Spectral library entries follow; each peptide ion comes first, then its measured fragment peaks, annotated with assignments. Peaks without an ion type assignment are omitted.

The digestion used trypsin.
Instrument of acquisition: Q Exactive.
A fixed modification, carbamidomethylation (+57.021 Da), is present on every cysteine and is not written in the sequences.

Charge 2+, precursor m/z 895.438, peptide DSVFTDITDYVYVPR
136.076,0.703 [Y immonium]
175.119,0.564 [y1]
215.138,0.071 [int(IT)]
272.172,0.809 [y2]
284.124,0.767 [b3-H2O]
302.135,0.073 [b3]
364.150,0.078 [int(FTD)]
371.239,0.162 [y3]
534.303,0.169 [y4]
796.437,0.497 [y6]
911.460,0.304 [y7]
1012.511,1.000 [y8]
1125.595,0.409 [y9]
1240.622,0.552 [y10]
1341.661,0.514 [y11]
1488.730,0.156 [y12]
Posterior probability: 99%